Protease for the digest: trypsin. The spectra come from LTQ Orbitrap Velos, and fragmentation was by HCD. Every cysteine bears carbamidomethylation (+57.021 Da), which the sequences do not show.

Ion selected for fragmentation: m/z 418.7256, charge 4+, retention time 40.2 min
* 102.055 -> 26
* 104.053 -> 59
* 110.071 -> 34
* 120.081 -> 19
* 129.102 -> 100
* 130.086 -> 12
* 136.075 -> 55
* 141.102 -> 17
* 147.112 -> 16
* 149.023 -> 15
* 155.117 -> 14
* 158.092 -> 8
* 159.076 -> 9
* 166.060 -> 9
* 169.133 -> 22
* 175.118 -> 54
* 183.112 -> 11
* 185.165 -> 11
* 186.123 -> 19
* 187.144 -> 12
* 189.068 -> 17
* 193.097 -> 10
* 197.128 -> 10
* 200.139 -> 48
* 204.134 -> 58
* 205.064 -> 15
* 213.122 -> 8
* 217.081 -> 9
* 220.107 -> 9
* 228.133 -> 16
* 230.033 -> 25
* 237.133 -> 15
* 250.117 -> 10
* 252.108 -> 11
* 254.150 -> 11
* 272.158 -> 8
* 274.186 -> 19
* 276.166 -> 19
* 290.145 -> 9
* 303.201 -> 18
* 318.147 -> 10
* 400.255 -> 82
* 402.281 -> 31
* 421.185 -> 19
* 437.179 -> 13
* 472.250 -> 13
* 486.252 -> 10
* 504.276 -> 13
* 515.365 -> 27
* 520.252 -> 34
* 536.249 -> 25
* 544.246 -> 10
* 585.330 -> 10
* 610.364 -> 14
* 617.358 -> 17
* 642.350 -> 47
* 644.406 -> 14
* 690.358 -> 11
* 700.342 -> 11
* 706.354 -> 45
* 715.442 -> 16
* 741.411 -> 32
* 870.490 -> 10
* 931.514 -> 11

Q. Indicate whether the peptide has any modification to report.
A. No.

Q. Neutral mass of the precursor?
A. (m/z − 1.00728) × 4 = 1670.873 Da.

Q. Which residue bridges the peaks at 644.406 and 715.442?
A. Delta = 71.036; match: alanine (A) (residue mass 71.037).

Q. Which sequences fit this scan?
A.
- NIVHNYSEAEIKVR	confident

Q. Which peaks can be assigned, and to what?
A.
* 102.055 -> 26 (imm. E)
* 104.053 -> 59 (?)
* 110.071 -> 34 (imm. H)
* 120.081 -> 19 (?)
* 129.102 -> 100 (?)
* 130.086 -> 12 (?)
* 136.075 -> 55 (imm. Y)
* 141.102 -> 17 (?)
* 147.112 -> 16 (?)
* 149.023 -> 15 (?)
* 155.117 -> 14 (?)
* 158.092 -> 8 (y1-NH3)
* 159.076 -> 9 (?)
* 166.060 -> 9 (?)
* 169.133 -> 22 (?)
* 175.118 -> 54 (y1)
* 183.112 -> 11 (?)
* 185.165 -> 11 (?)
* 186.123 -> 19 (?)
* 187.144 -> 12 (?)
* 189.068 -> 17 (?)
* 193.097 -> 10 (?)
* 197.128 -> 10 (?)
* 200.139 -> 48 (a2)
* 204.134 -> 58 (?)
* 205.064 -> 15 (?)
* 213.122 -> 8 (?)
* 217.081 -> 9 (?)
* 220.107 -> 9 (?)
* 228.133 -> 16 (b2)
* 230.033 -> 25 (?)
* 237.133 -> 15 (?)
* 250.117 -> 10 (?)
* 252.108 -> 11 (?)
* 254.150 -> 11 (?)
* 272.158 -> 8 (?)
* 274.186 -> 19 (y2)
* 276.166 -> 19 (?)
* 290.145 -> 9 (?)
* 303.201 -> 18 (?)
* 318.147 -> 10 (?)
* 400.255 -> 82 (?)
* 402.281 -> 31 (y3)
* 421.185 -> 19 (?)
* 437.179 -> 13 (?)
* 472.250 -> 13 (?)
* 486.252 -> 10 (?)
* 504.276 -> 13 (?)
* 515.365 -> 27 (y4)
* 520.252 -> 34 (?)
* 536.249 -> 25 (?)
* 544.246 -> 10 (?)
* 585.330 -> 10 (?)
* 610.364 -> 14 (?)
* 617.358 -> 17 (?)
* 642.350 -> 47 (?)
* 644.406 -> 14 (y5)
* 690.358 -> 11 (?)
* 700.342 -> 11 (?)
* 706.354 -> 45 (?)
* 715.442 -> 16 (y6)
* 741.411 -> 32 (?)
* 870.490 -> 10 (?)
* 931.514 -> 11 (y8)

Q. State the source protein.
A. Epsin-1 (EPN1, Q9Y6I3), residues 12 to 25 (not unique: other genes encoding it, 1).

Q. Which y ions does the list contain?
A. y1, y2, y3, y4, y5, y6 and y8.

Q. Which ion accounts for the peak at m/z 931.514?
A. Peak at m/z 931.514, assigned y8: the last 8 residues (SEAEIKVR), charge 1+.

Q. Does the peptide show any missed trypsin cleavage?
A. 1 found, after K12.